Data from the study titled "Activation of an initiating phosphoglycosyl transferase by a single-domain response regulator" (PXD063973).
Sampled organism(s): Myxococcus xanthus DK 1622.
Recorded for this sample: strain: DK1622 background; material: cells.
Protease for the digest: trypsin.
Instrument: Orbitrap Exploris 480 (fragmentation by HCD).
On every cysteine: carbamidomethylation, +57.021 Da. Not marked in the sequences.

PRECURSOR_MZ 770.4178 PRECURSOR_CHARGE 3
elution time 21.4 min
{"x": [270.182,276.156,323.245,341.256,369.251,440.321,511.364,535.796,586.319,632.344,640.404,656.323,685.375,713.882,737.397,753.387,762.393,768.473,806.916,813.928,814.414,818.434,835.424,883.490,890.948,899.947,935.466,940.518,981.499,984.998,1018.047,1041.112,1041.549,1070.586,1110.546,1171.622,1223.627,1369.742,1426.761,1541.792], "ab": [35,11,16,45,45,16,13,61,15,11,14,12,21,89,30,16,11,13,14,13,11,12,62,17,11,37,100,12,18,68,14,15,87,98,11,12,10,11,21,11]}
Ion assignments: y2 = 276.156, y9 = 1070.586, y9^2 = 535.796, y10 = 1171.622, y10^2 = 586.319, y12 = 1369.742, y12^2 = 685.375, y13 = 1426.761, y13^2 = 713.882, y14 = 1541.792, y15^2 = 806.916, y16^2 = 835.424, y17^2 = 899.947, y18^2 = 935.466, y19^2 = 984.998, y20^2 = 1041.549, y21^3 = 737.397, b3 = 341.256, b4 = 440.321, b5 = 511.364, b6 = 640.404, b8 = 768.473, b9 = 883.490, b10 = 940.518, y14-18^2 = 762.393, y17-18^2 = 890.948, b3-18 = 323.245
First choice: VKLVAEGAN[Deamidated]GPTTPEADRILEK (confidence 0.99)
Molecular formula: C100H169N27O35; Precursor mass error: +1.8 ppm; Intensity explained: 80%; Source protein: Glu/Leu/Phe/Val dehydrogenase family protein (MXAN_4327, Q1D4C2); Location: 386-407; Organism: Myxococcus xanthus; Precursor neutral mass: 2308.232 Da